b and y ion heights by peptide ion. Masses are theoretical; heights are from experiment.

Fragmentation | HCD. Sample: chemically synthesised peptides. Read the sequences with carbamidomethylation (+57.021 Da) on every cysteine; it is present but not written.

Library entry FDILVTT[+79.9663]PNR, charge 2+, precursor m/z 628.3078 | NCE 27
175.12 0.15 = y1
263.10 0.64 = b2
376.19 1.00 = b3
386.21 0.37 = y3
440.72 0.15 = y7^2
489.27 0.34 = b4
497.26 0.40 = y8^2
668.28 0.29 = y5
767.34 0.54 = y6
880.43 0.76 = y7
993.51 0.23 = y8

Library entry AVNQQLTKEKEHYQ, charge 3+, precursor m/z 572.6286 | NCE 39
147.08 0.83 = y1
171.11 0.80 = b2
285.16 0.10 = b3
310.14 1.00 = y2
413.21 0.05 = b4
417.19 0.01 = y6^2
447.20 0.71 = y3
481.24 0.10 = y7^2
531.76 0.12 = y8^2
541.27 0.05 = b5
576.24 0.18 = y4
588.31 0.12 = y9^2
652.34 0.22 = y10^2
654.36 0.02 = b6
704.34 0.35 = y5
716.36 0.06 = y11^2
755.40 0.03 = b7
773.39 0.28 = y12^2
833.38 0.30 = y6
961.47 0.26 = y7
1012.54 0.02 = b9
1062.52 0.45 = y8
1175.61 0.25 = y9
1303.66 0.06 = y10

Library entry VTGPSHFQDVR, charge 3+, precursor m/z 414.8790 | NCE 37
175.12 0.20 = y1
201.12 0.05 = b2
259.14 0.01 = y4^2
274.19 1.00 = y2
389.21 0.03 = y3
401.20 0.09 = y6^2
444.72 0.03 = y7^2
493.25 0.03 = y8^2
517.27 0.09 = y4
521.76 0.03 = y9^2
664.34 0.24 = y5
801.40 0.09 = y6
888.43 0.11 = y7
985.48 0.01 = y8

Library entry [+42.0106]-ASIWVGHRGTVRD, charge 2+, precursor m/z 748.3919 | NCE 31
201.09 0.15 = b2
290.15 0.05 = y2
314.17 0.86 = b3
389.21 0.05 = y3
420.73 0.07 = y7^2
449.24 0.08 = y8^2
490.26 0.10 = y4
498.77 0.10 = y9^2
500.25 0.46 = b4
547.28 0.29 = y5
554.29 0.05 = b10^2
591.81 0.14 = y10^2
599.32 0.05 = b5
603.82 0.04 = b11^2
648.35 0.10 = y11^2
681.87 1.00 = b12^2
691.87 0.08 = y12^2
703.38 0.07 = y6
793.40 0.03 = b7
897.46 0.07 = y8
949.50 0.11 = b8
996.53 0.05 = y9
1107.57 0.03 = b10
1182.61 0.04 = y10
1206.64 0.04 = b11

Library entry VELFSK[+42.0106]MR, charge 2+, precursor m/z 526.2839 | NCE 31
175.12 0.05 = y1
229.12 0.82 = b2
282.15 0.01 = y4^2
306.16 0.06 = y2
342.20 0.12 = b3
355.69 0.05 = y5^2
412.23 0.03 = y6^2
476.26 0.09 = y3
563.30 0.60 = y4
710.37 0.77 = y5
823.45 1.00 = y6
952.49 0.20 = y7

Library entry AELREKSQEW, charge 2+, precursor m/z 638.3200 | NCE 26
536.28 1.00 = b9^2
538.28 0.60 = y8^2
727.41 0.20 = b6
942.50 0.20 = b8

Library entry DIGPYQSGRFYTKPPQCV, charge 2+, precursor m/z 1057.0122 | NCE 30
229.12 0.01 = b2
278.12 0.03 = y2
406.18 0.01 = y3
503.23 0.10 = y4
600.28 1.00 = y5
728.38 0.04 = y6
805.90 0.08 = b14^2
829.42 0.01 = y7
914.45 0.03 = y15^2
918.46 0.05 = b16^2
942.96 0.10 = y16^2
974.47 0.02 = b9
998.47 0.05 = b17^2
999.50 0.13 = y17^2
1284.60 0.02 = b11
1385.65 0.02 = b12
1513.74 0.13 = b13

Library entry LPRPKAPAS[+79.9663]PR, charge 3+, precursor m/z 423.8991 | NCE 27
175.12 0.07 = y1
272.17 0.88 = y2
296.70 0.04 = b5^2
304.13 0.86 = y5^2
332.22 0.47 = b6^2
339.65 0.08 = y6^2
367.25 0.07 = b3
380.75 0.06 = b7^2
439.17 0.03 = y3
499.76 0.02 = b9^2
510.21 0.09 = y4
578.80 1.00 = y10^2
592.39 0.30 = b5
607.26 0.34 = y5
663.43 0.54 = b6
678.30 0.04 = y6

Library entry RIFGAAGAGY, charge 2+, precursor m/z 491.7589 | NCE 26
182.08 0.68 = y1
239.10 0.86 = y2
270.19 0.02 = b2
308.68 0.04 = b6^2
310.14 0.06 = y3
337.19 0.12 = b7^2
367.16 0.05 = y4
372.71 0.12 = b8^2
401.22 0.05 = b9^2
417.26 0.03 = b3
438.20 0.05 = y5
474.28 0.01 = b4
545.32 0.16 = b5
616.36 0.23 = b6
673.38 0.49 = b7
713.33 0.02 = y8
744.42 1.00 = b8
801.44 0.76 = b9

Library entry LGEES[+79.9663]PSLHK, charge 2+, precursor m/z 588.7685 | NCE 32
147.11 1.00 = y1
171.11 0.49 = b2
284.17 0.60 = y2
300.16 0.30 = b3
397.26 0.13 = y3
429.20 0.10 = b4
484.29 0.13 = y4
532.23 0.38 = y9^2
581.34 0.96 = y5
748.34 0.15 = y6
877.38 0.10 = y7
1030.42 0.10 = b9
1063.45 0.40 = y9

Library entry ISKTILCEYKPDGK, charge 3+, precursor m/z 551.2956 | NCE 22
147.11 0.03 = y1
201.12 0.14 = b2
204.13 0.87 = y2
329.22 0.06 = b3
354.19 0.09 = y6^2
416.21 0.07 = y4
430.27 0.04 = b4
498.73 0.08 = y8^2
543.35 0.04 = b5
544.31 0.03 = y5
555.27 0.12 = y9^2
611.81 0.11 = y10^2
618.84 0.05 = b10^2
656.43 0.04 = b6
662.33 0.45 = y11^2
707.37 0.05 = y6
724.88 1.00 = b12^2
726.38 0.37 = y12^2
753.39 0.02 = b13^2
769.90 0.44 = y13^2
816.46 0.01 = b7
836.41 0.03 = y7
945.51 0.03 = b8
996.45 0.02 = y8
1108.57 0.02 = b9

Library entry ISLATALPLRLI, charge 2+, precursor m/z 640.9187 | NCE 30
132.10 0.07 = y1
201.12 0.27 = b2
245.19 0.08 = y2
314.21 0.07 = b3
385.24 0.11 = b4
401.29 0.03 = y3
514.37 0.04 = y4
557.33 0.12 = b6
575.37 0.11 = b11^2
611.42 1.00 = y5
670.41 0.06 = b7
724.51 0.41 = y6
795.55 0.46 = y7
896.59 0.78 = y8
967.63 0.65 = y9
1080.71 0.13 = y10
1167.75 0.14 = y11

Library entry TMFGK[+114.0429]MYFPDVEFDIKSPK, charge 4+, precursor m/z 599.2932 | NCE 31
147.11 0.04 = y1
233.10 0.21 = b2
244.17 0.09 = y2
286.69 0.08 = y5^2
331.20 0.11 = y3
380.16 0.02 = b3
417.74 0.05 = y7^2
425.56 0.23 = y11^3
459.29 0.05 = y4
474.58 0.03 = y12^3
482.26 0.02 = y8^2
531.80 0.11 = y9^2
572.38 0.05 = y5
589.31 0.08 = y10^2
637.83 1.00 = y11^2
653.33 0.05 = y15^3
672.34 0.04 = y16^3
679.32 0.02 = b5
687.40 0.08 = y6
711.37 0.19 = y12^2
721.36 0.14 = y17^3
792.90 0.08 = y13^2
810.36 0.04 = b6
834.47 0.14 = y7
858.42 0.09 = y14^2
963.51 0.13 = y8
973.43 0.07 = b7
979.49 0.01 = y15^2
1062.58 0.07 = y9
1120.50 0.01 = b8
1177.61 0.06 = y10
1274.66 0.07 = y11